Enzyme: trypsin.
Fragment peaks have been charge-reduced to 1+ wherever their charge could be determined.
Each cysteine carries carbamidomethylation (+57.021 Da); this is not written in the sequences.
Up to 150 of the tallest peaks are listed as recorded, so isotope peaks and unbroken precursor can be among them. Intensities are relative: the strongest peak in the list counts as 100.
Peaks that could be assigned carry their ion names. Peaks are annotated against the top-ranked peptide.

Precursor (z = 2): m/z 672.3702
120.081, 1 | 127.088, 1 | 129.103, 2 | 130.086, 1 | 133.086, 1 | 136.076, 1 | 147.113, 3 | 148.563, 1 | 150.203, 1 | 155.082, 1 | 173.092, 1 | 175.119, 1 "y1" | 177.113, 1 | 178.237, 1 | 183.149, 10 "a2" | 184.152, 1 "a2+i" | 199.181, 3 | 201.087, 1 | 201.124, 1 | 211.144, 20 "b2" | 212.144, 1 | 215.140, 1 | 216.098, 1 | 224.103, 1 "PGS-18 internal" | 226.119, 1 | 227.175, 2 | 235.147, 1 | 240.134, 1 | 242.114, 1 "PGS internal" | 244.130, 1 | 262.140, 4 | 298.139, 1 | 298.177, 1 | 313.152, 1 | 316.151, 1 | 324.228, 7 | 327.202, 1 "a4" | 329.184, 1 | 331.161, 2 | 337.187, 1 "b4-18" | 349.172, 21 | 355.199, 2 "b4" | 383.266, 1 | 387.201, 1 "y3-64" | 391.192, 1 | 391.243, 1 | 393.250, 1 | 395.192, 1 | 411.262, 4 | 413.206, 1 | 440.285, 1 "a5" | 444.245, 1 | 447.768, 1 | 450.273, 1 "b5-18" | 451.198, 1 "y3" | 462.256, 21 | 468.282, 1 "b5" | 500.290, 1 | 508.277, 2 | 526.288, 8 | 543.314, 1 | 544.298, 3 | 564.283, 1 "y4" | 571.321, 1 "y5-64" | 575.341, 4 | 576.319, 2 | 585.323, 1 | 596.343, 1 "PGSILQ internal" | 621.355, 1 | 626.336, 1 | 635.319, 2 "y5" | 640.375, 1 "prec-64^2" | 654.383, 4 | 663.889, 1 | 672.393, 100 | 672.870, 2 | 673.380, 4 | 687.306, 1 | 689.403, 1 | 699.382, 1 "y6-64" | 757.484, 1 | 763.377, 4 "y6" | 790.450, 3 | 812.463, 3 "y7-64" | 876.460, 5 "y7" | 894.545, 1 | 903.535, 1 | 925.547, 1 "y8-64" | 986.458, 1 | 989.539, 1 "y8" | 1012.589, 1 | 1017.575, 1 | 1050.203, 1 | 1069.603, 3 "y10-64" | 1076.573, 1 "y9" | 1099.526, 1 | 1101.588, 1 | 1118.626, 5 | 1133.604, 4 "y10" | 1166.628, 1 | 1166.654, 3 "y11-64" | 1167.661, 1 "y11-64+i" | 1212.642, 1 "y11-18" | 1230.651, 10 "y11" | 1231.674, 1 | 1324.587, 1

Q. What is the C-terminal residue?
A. Residue: arginine (R).

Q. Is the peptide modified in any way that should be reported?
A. Yes, the peptide is modified: oxidation on M10.

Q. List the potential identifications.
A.
1. IPGSILQALM[Oxidation]ER [near certain]

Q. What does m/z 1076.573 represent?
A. m/z 1076.573 is identified as y9, representing the last 9 residues (SILQALMER), charge 1+.

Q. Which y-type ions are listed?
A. y1, y3, y4, y5, y6, y7, y8, y9, y10 and y11.